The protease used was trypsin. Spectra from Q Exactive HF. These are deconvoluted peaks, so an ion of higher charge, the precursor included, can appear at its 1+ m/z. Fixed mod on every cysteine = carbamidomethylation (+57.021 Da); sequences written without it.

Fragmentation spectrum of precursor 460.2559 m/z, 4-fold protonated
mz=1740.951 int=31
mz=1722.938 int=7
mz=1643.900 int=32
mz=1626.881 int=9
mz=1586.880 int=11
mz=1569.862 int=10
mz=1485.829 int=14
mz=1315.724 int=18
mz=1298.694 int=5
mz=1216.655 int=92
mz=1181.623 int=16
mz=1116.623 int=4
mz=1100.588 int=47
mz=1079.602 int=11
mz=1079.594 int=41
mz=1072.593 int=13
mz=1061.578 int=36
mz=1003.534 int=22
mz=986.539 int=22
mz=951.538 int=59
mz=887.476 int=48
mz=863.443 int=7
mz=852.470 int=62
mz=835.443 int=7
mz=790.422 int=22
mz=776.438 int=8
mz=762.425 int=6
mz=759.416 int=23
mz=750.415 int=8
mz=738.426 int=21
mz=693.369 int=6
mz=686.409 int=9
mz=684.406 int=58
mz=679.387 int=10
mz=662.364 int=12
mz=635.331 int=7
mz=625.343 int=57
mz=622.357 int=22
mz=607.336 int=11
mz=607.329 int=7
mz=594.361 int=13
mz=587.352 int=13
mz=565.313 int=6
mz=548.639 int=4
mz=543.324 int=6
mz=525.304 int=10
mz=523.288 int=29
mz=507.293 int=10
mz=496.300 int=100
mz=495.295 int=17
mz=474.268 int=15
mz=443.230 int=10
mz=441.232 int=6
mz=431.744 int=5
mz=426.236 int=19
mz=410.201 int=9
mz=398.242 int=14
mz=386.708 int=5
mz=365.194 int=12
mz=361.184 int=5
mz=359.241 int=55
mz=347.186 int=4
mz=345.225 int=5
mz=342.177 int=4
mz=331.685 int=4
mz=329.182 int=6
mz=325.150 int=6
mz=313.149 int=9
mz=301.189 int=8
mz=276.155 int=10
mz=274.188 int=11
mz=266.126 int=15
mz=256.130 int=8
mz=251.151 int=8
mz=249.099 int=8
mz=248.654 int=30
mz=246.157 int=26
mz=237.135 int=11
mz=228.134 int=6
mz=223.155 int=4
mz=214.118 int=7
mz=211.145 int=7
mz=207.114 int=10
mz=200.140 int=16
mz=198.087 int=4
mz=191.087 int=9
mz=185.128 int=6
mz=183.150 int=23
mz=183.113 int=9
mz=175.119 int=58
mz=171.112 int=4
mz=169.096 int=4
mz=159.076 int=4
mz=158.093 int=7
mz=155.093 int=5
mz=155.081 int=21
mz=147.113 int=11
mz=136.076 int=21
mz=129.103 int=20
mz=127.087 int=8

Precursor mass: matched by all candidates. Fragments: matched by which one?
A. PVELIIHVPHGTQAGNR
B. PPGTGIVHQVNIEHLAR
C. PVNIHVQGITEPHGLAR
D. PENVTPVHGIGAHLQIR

B, i.e. PPGTGIVHQVNIEHLAR. Matched b and y fragment ions: 2 for A, 25 for B, 4 for C and 2 for D.

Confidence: 99%
Annotated peaks:
* 127.087 = internal PG-CO
* 155.081 = internal PG
* 158.093 = y1-NH3
* 159.076 = internal GT
* 171.112 = internal GI
* 175.119 = y1
* 185.128 = internal LA
* 200.140 = internal QV-CO
* 214.118 = internal VN
* 223.155 = internal HL-CO
* 228.134 = internal QV
* 237.135 = internal VH
* 246.157 = y2
* 248.654 = y4 2+
* 251.151 = internal HL
* 256.130 = internal PGT
* 266.126 = internal HQ
* 313.149 = internal PGTG
* 329.182 = internal GTGI
* 342.177 = internal QVN
* 359.241 = y3
* 365.194 = internal VHQ
* 410.201 = b5
* 426.236 = internal PGTGI
* 495.295 = a6
* 496.300 = y4
* 523.288 = b6
* 525.304 = internal PGTGIV
* 548.639 = y15 3+
* 594.361 = a7
* 607.329 = y5-H2O
* 607.336 = b12 2+
* 622.357 = b7
* 625.343 = y5
* 738.426 = y6
* 759.416 = b8
* 835.443 = y7-NH3
* 852.470 = y7
* 887.476 = b9
* 951.538 = y8
* 986.539 = b10
* 1061.578 = y9-H2O
* 1072.593 = a11
* 1079.594 = y9
* 1100.588 = b11
* 1216.655 = y10
* 1298.694 = y11-NH3
* 1315.724 = y11
* 1485.829 = y13
* 1569.862 = y14-NH3
* 1586.880 = y14
* 1626.881 = y15-NH3
* 1643.900 = y15
* 1722.938 = y16-H2O
* 1740.951 = y16